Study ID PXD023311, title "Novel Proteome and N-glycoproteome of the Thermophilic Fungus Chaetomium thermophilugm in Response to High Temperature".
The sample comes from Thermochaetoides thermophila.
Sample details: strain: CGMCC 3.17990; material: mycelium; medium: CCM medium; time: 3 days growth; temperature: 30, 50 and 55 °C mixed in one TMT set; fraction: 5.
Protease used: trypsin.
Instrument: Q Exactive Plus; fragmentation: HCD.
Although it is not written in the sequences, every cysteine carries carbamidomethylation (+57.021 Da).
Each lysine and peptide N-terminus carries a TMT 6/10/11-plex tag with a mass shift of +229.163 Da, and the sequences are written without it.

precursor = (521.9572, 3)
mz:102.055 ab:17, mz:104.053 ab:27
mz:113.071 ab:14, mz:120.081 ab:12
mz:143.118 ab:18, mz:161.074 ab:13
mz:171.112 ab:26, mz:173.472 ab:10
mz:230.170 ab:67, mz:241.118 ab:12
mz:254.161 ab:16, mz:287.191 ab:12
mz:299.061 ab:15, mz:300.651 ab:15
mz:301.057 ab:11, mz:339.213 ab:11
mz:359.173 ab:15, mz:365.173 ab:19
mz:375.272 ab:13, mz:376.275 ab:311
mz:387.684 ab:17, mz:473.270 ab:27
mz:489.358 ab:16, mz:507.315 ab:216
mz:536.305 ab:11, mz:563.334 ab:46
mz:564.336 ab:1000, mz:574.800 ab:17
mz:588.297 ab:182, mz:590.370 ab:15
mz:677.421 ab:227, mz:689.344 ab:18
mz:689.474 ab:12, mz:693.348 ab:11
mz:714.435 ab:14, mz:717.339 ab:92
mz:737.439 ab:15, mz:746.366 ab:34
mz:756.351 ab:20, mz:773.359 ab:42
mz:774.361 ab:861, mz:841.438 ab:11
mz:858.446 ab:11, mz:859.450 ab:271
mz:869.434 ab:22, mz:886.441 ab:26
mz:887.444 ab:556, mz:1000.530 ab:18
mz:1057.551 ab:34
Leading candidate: GWDEGLLGMK 99%
Monoisotopic mass: 1562.8532 Da
Explained intensity: 91%
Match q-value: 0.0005
Protein match: peptidylprolyl isomerase (CTHT_0068320, G0SH14)
Order not shown by the fragments: none
Annotated peaks:
mz:102.055 ab:17 imm. E, mz:104.053 ab:27 imm. M
mz:113.071 ab:14 unassigned, mz:120.081 ab:12 unassigned
mz:143.118 ab:18 internal GL-CO, mz:161.074 ab:13 unassigned
mz:171.112 ab:26 internal GL, mz:173.472 ab:10 unassigned
mz:230.170 ab:67 cleaved tag, mz:241.118 ab:12 unassigned
mz:254.161 ab:16 y2 2+, mz:287.191 ab:12 b1
mz:299.061 ab:15 unassigned, mz:300.651 ab:15 unassigned
mz:301.057 ab:11 unassigned, mz:339.213 ab:11 y4 2+
mz:359.173 ab:15 unassigned, mz:365.173 ab:19 unassigned
mz:375.272 ab:13 unassigned, mz:376.275 ab:311 y1
mz:387.684 ab:17 unassigned, mz:473.270 ab:27 b2
mz:489.358 ab:16 unassigned, mz:507.315 ab:216 y2
mz:536.305 ab:11 unassigned, mz:563.334 ab:46 unassigned
mz:564.336 ab:1000 y3, mz:574.800 ab:17 unassigned
mz:588.297 ab:182 b3, mz:590.370 ab:15 unassigned
mz:677.421 ab:227 y4, mz:689.344 ab:18 a4
mz:689.474 ab:12 unassigned, mz:693.348 ab:11 unassigned
mz:714.435 ab:14 unassigned, mz:717.339 ab:92 b4
mz:737.439 ab:15 unassigned, mz:746.366 ab:34 a5
mz:756.351 ab:20 b5-H2O, mz:773.359 ab:42 unassigned
mz:774.361 ab:861 b5, mz:841.438 ab:11 unassigned
mz:858.446 ab:11 unassigned, mz:859.450 ab:271 a6
mz:869.434 ab:22 b6-H2O, mz:886.441 ab:26 unassigned
mz:887.444 ab:556 b6, mz:1000.530 ab:18 b7
mz:1057.551 ab:34 b8